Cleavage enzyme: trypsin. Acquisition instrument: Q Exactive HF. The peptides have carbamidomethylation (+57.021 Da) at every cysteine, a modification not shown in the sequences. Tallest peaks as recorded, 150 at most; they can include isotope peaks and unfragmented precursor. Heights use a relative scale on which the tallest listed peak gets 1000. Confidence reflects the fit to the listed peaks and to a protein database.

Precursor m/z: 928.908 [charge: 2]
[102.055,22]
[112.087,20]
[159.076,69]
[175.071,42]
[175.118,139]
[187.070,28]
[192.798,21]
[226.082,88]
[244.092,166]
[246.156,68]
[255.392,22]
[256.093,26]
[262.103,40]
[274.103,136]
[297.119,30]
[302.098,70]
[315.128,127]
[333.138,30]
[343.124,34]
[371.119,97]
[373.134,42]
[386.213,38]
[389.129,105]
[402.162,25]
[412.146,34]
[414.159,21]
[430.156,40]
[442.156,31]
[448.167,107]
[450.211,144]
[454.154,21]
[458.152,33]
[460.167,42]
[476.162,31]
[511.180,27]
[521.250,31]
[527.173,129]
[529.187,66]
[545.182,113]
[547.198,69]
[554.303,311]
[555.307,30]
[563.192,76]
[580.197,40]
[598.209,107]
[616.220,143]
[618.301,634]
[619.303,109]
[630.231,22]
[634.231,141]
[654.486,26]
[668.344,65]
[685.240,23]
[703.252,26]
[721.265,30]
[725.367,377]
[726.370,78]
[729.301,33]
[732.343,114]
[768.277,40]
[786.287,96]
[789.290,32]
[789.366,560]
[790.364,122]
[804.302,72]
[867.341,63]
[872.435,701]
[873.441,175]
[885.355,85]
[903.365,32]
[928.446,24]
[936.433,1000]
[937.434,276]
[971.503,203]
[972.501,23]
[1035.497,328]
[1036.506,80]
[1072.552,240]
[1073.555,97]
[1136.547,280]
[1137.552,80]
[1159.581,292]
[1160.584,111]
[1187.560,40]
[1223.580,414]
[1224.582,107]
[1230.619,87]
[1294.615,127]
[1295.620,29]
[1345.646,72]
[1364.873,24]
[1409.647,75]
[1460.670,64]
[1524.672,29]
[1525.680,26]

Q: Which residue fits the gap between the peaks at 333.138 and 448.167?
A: The gap is 115.029, which matches aspartate (D), residue mass 115.027.

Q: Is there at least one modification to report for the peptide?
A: No reportable modification.

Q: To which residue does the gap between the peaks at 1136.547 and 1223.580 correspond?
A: Observed 87.033, residue mass 87.032, matched to serine (S).

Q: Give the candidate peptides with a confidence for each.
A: SSSADDASTVYGNPAGMAR [99%]

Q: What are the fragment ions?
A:
- 112.087: immonium R-NH3
- 159.076: SA internal
- 175.071: b2+
- 175.118: y1+
- 187.070: AD internal
- 244.092: b3-H2O+
- 246.156: y2+
- 256.093: SAD-H2O internal
- 262.103: b3+
- 274.103: SAD internal
- 302.098: ADD internal
- 315.128: b4-H2O+
- 333.138: b4+
- 373.134: ADDA internal
- 389.129: SADD internal
- 430.156: b5-H2O+
- 448.167: b5+
- 545.182: b6-H2O+
- 563.192: b6+
- 616.220: b7-H2O+
- 634.231: b7+
- 703.252: b8-H2O+
- 721.265: b8+
- 804.302: b9-H2O+
- 903.365: b10-H2O+
- 936.433: y9+
- 937.434: y9+ isotope
- 1035.497: y10+
- 1036.506: y10+ isotope
- 1136.547: y11+
- 1137.552: y11+ isotope
- 1223.580: y12+
- 1224.582: y12+ isotope
- 1294.615: y13+
- 1295.620: y13+ isotope
- 1409.647: y14+
- 1524.672: y15+
- 1525.680: y15+ isotope